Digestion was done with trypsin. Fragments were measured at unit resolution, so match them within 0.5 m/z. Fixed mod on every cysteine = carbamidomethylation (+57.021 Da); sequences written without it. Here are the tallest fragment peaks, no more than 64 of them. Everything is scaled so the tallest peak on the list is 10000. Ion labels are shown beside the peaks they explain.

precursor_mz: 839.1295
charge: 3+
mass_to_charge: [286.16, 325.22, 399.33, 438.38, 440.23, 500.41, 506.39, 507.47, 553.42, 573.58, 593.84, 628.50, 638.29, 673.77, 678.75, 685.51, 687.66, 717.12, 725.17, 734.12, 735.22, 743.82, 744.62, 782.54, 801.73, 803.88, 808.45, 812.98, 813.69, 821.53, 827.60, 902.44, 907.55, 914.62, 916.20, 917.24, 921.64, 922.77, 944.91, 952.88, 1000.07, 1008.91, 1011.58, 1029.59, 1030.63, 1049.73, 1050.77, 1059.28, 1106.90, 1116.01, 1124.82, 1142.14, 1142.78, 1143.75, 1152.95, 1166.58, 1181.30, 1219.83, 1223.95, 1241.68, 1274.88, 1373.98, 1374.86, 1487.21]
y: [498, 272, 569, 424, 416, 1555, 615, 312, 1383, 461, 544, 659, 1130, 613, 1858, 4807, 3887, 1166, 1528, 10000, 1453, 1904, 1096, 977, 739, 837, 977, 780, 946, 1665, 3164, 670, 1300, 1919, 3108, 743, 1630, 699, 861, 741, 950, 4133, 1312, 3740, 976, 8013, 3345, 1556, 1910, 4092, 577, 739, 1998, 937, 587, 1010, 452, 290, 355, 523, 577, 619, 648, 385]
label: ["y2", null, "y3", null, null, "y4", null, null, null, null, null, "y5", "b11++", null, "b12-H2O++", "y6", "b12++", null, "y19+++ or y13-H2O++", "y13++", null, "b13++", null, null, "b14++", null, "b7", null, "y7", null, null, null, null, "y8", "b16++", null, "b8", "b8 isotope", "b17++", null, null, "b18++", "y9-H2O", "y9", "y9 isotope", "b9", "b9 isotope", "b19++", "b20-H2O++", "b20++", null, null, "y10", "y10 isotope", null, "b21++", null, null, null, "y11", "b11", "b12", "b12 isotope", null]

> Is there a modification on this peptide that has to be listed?
Yes, it has a heavy SILAC label on R22.

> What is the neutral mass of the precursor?
2514.367 Da, the result of (m/z minus 1.00728) times 3.

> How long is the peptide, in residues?
It has 22 residues.

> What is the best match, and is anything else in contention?
TIELHITLQPQVLDTQGQTLTR(+10.01)
Est. probability: 99%

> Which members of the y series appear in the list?
y2, y3, y4, y5, y6, y7, y8, y9, y10, y11 and y13.